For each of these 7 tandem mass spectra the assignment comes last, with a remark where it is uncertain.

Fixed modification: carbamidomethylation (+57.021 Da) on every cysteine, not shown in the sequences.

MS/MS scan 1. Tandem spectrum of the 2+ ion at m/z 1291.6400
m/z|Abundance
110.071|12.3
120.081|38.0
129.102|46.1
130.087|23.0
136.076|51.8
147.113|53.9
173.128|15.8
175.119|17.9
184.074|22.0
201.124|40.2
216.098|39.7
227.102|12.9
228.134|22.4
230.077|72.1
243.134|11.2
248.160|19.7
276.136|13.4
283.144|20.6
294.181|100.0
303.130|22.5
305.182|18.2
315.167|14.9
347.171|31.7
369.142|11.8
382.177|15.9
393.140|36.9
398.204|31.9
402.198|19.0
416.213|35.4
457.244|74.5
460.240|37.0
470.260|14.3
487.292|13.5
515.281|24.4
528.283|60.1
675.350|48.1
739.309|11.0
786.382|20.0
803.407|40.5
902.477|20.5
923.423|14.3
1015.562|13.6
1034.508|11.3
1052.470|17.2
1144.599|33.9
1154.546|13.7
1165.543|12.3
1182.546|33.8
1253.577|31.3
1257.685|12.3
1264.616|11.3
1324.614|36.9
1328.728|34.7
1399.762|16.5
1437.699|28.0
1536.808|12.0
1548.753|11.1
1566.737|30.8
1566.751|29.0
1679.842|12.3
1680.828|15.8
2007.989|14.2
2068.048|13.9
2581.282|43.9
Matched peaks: 294.181 (y2), 457.244 (y3), 528.283 (y4), 147.113 (y1), 136.076 (imm. Y), 675.350 (y5), 129.102 (y1-18), 2581.282 (p), 803.407 (y6), 201.124 (b2), 216.098 (SQ internal), 120.081 (imm. F), 1324.614 (b13), 416.213 (b4), 1328.728 (y11), 1144.599 (y9), 1182.546 (b11), 398.204 (b4-18), 347.171 (QFA internal), 1253.577 (b12), 1566.737 (b15), 1437.699 (b14), 515.281 (b5), 130.087 (y1-17), 303.130 (SSQ internal), 228.134 (QV internal), 902.477 (y7), 786.382 (y6-17), 402.198 (SSQV internal), 1399.762 (y12), 382.177 (FAY internal), 173.128 (a2), 315.167 (SQV internal), 470.260 (ELVQ internal), 1154.546 (a11), 1015.562 (y8), 276.136 (QF internal), 1257.685 (y10), 110.071 (imm. H), 1536.808 (y13), 243.134 (IE internal)
Putative IDs:
  LSSQVTQDDAHAAIELVQFAYFK as its M+1 isotope (0.90)
Modifications: none

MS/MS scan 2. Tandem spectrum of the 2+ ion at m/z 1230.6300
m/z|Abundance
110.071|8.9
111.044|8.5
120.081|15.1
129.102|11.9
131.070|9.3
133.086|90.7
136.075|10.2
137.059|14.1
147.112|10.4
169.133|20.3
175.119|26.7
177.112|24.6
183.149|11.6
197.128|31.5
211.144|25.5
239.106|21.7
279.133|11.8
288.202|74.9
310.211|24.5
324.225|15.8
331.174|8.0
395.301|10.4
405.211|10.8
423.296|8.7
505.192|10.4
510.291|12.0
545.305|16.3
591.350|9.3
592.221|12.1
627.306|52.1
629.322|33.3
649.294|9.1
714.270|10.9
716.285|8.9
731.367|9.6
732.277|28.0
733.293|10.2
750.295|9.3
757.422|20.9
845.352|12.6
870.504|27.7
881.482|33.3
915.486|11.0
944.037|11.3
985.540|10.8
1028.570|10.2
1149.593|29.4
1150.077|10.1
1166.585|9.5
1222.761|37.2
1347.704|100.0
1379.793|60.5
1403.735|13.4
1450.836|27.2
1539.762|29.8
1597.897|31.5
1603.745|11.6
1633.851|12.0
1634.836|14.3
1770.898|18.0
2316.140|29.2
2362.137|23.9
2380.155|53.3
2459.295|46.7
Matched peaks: 629.322 (y7-18), 197.128 (b2), 310.211 (b3), 169.133 (a2), 120.081 (imm. F), 129.102 (y1-18), 1603.745 (y15), 405.211 (y5), 395.301 (a4), 147.112 (y1), 136.075 (imm. Y), 423.296 (b4)
Putative IDs:
  VPLIGFTGAPFTLM(+15.99)GYMIEGGGSK as its M+1 isotope (0.25)
  FKPPDAKNSTGIRQECDGVAIR as its M+1 isotope (0.20)
  VPLIGFTGAPFTLMGYM(+15.99)IEGGGSK as its M+1 isotope (0.15)

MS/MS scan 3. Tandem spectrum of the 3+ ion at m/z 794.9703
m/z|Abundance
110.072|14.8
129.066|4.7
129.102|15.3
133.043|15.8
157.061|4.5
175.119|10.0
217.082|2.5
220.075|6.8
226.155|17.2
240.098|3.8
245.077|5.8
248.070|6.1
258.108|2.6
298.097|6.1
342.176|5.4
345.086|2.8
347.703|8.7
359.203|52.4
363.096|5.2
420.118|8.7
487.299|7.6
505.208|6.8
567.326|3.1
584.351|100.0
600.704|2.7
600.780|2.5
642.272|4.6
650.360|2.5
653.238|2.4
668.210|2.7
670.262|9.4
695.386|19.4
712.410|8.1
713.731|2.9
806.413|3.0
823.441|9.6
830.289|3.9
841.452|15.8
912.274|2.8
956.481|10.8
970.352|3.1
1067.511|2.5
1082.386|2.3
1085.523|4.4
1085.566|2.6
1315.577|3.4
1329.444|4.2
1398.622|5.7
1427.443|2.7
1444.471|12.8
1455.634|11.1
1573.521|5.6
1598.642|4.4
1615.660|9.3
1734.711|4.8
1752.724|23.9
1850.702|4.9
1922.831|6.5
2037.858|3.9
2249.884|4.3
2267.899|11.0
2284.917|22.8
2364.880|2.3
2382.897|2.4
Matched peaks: 584.351 (y5), 359.203 (y3), 1752.724 (y15-98), 695.386 (y6-17), 226.155 (PK internal), 841.452 (y7), 133.043 (a1), 110.072 (imm. H), 1444.471 (b13-98), 1455.634 (y13-98), 956.481 (y8), 175.119 (y1), 823.441 (y7-18), 670.262 (b6), 1615.660 (y14-98), 420.118 (b4), 347.703 (y6-18^2+), 712.410 (y6), 487.299 (y4), 220.075 (a2), 1922.831 (y17-98), 298.097 (HC internal), 248.070 (b2), 245.077 (DE internal), 1398.622 (y12-98), 1573.521 (b14-98), 342.176 (y3-17), 363.096 (b3), 1850.702 (y15), 1085.523 (y9), 1329.444 (b12-98), 830.289 (b7), 2037.858 (y18-98), 240.098 (EQ-18 internal), 1315.577 (y11), 567.326 (y5-17), 970.352 (b9-98), 345.086 (b3-18), 600.704 (b11-98^2+), 258.108 (EQ internal), 1067.511 (y9-18), 217.082 (DE-28 internal), 600.780 (y10^2+), 2382.897 (p)
Putative IDs:
  CSDGIHCGT(+79.97)DDEDEQPKPSR (0.98)
Modifications: phosphorylation on T9

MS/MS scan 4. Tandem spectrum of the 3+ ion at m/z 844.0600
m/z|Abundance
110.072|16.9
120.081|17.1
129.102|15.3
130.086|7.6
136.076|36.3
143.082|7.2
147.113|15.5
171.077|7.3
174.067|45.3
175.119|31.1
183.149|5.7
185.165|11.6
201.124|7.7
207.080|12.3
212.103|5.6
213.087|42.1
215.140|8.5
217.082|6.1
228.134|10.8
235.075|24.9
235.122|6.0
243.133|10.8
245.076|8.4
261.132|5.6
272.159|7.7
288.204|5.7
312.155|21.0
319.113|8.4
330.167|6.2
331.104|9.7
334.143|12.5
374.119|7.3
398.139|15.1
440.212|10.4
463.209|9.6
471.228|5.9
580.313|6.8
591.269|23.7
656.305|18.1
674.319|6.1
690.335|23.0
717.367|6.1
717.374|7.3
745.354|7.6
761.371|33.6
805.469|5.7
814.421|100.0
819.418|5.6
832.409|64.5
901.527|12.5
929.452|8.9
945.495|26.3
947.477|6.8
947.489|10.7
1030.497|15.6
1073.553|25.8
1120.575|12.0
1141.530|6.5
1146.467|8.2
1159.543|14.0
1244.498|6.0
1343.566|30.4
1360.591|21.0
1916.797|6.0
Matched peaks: 832.409 (y7), 761.371 (y6), 175.119 (y1), 945.495 (y8), 1073.553 (y9), 591.269 (y4), 690.335 (y5), 312.155 (PDV internal), 656.305 (b6-18), 243.133 (b2), 440.212 (PDVQ internal), 463.209 (y3), 215.140 (a2), 1146.467 (b11), 745.354 (b7), 674.319 (b6), 471.228 (b4-18)
Putative IDs:
  ELVM(+15.99)NAAN(+0.98)GDNPDVQLAAVQQCR (0.75)
  ELVM(+15.99)NAANGDN(+0.98)PDVQLAAVQQCR (0.15)

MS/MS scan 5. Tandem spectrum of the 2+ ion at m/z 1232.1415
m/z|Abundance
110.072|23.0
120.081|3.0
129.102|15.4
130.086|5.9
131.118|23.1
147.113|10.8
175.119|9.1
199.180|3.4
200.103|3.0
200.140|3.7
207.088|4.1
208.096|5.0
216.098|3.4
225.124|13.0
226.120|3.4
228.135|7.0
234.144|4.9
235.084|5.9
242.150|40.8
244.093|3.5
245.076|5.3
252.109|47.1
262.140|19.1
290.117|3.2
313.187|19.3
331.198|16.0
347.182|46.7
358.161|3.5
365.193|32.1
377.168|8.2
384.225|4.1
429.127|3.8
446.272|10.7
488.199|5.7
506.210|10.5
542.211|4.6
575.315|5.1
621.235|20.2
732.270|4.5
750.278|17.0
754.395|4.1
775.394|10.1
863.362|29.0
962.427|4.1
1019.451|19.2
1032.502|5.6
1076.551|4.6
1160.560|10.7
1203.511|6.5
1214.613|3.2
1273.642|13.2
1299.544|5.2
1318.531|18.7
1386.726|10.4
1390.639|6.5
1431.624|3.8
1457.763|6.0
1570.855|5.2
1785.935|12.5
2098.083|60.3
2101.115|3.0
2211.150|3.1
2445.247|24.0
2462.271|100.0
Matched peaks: 2462.271 (p), 2098.083 (y20), 252.109 (b2), 347.182 (b3-18), 365.193 (b3), 110.072 (imm. H), 1273.642 (y11), 1785.935 (y17), 446.272 (y4), 1160.560 (y10), 1386.726 (y12), 775.394 (y7), 175.119 (y1), 1457.763 (y13), 235.084 (b2-17), 1032.502 (y9), 1570.855 (y14), 575.315 (y5), 1076.551 (b11), 216.098 (GGT internal), 2211.150 (y21)
Putative IDs:
  HNLPSQGGTLALLQQEAEEGITR as its M+1 isotope (0.99)
Modifications: none

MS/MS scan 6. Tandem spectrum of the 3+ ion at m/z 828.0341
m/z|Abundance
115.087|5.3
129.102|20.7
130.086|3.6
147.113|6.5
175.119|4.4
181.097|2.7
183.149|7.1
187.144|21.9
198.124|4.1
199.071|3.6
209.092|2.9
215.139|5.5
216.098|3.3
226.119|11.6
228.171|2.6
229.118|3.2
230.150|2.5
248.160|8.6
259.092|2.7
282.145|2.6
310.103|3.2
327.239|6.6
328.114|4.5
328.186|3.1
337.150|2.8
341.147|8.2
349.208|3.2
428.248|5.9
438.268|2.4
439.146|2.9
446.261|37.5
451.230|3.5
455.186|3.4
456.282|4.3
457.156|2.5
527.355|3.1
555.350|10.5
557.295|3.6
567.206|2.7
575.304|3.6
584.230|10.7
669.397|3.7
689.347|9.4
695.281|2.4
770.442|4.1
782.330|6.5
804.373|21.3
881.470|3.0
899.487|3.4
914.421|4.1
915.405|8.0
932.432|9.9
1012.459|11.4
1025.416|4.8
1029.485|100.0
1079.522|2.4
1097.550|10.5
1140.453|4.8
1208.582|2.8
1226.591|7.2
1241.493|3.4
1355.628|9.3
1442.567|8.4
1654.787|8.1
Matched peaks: 1029.485 (y9), 446.261 (y4), 804.373 (y7), 129.102 (y1-18), 226.119 (PQ internal), 1012.459 (y9-17), 584.230 (PQDNE internal), 1097.550 (b10-98), 555.350 (b5), 932.432 (y8), 689.347 (y6), 1355.628 (b12-98), 248.160 (y2), 341.147 (PQD internal), 915.405 (y8-17), 1226.591 (b11-98), 327.239 (b3), 147.113 (y1), 428.248 (y4-18), 456.282 (b4), 198.124 (PQ-28 internal), 914.421 (y8-18), 770.442 (b7), 669.397 (b6), 575.304 (y5), 130.086 (y1-17), 557.295 (y5-18), 455.186 (PQDN internal), 899.487 (b8), 216.098 (NT internal), 229.118 (VE internal), 349.208 (y3), 328.186 (VVE internal), 527.355 (a5), 881.470 (b8-18), 259.092 (EE internal), 228.171 (b2), 230.150 (y2-18), 438.268 (b4-18)
Putative IDs:
  KVVEVNTET(+79.97)DEEPQDNEPTTK (0.95)
Modifications: phosphorylation on T9

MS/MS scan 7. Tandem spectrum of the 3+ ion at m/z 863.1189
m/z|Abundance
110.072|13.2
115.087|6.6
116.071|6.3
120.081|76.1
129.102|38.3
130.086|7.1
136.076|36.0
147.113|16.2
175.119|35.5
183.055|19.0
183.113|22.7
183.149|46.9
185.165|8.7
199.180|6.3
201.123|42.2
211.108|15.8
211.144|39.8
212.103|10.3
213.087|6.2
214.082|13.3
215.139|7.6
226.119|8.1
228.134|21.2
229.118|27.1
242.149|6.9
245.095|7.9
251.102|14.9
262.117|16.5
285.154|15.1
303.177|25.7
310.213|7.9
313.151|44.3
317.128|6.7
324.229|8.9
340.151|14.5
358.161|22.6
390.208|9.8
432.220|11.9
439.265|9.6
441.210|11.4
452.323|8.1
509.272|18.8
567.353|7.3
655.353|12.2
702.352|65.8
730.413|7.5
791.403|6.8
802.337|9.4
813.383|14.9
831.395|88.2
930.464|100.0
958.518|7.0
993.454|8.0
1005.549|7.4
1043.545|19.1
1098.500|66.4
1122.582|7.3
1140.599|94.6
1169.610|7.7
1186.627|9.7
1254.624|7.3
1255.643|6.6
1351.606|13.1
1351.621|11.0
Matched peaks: 930.464 (y8), 1140.599 (y10), 831.395 (y7), 120.081 (imm. F), 702.352 (y6), 183.149 (PI-28 internal), 201.123 (a2), 211.144 (PI internal), 136.076 (imm. Y), 175.119 (y1), 229.118 (b2), 303.177 (y2), 358.161 (b3), 1043.545 (y9), 262.117 (FN internal), 211.108 (b2-18), 813.383 (y7-18), 340.151 (b3-18), 432.220 (y3), 212.103 (NP internal), 1186.627 (b10), 324.229 (PIL internal), 452.323 (KPIL internal), 310.213 (PLV internal), 1169.610 (b10-17), 1122.582 (y10-18)
Putative IDs:
  EVEVKPILN(+0.98)YFNPLVEGNVEQR (0.85)
Modifications: deamidation on N9

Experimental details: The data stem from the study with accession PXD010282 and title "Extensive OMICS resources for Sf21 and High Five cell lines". The study's record names Spodoptera frugiperda and Trichoplusia ni. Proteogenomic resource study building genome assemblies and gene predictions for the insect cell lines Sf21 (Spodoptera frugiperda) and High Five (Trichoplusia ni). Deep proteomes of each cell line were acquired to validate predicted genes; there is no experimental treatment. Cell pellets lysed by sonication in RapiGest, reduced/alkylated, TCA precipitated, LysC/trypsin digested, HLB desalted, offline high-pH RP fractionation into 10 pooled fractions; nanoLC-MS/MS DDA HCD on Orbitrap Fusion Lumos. The protease here was trypsin. The peak lists were processed by MaxQuant, which moves fragments of known charge to their 1+ m/z.